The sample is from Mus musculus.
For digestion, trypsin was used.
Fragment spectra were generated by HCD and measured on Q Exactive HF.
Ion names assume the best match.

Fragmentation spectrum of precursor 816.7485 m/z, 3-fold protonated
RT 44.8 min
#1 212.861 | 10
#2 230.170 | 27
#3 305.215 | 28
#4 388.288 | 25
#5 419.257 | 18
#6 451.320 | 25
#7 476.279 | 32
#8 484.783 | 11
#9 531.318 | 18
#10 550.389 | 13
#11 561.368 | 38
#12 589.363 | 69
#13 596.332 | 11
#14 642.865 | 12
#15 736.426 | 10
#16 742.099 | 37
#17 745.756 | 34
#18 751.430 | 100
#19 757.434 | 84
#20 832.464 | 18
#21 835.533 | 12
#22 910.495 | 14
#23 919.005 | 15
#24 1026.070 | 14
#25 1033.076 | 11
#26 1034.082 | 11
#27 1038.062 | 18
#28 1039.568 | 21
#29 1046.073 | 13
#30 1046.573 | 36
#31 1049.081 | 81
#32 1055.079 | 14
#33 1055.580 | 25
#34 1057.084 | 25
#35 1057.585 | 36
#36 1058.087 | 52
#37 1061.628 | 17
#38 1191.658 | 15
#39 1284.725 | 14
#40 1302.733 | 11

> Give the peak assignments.
whole tag (305.215) | b1 (419.257) | y1 (451.320) | b2 (476.279) | b7-H3PO4^2+ (484.783) | y6^2+ (531.318) | y2 (550.389) | a3 (561.368) | b3 (589.363) | y9-H3PO4^2+ (642.865) | y4 (835.533) | y6 (1061.628) | y9-H3PO4 (1284.725)

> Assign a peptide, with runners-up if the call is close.
  [TMTpro]-NGLPGS[Phospho]RPGS[Phospho]PEREVK[TMTpro]: confident

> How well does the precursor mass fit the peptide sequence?
Error +0.7 ppm vs. calculated m/z 816.7480.

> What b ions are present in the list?
b1, b2 and b3.

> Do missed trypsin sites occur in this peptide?
Yes: after R13 (1 in all).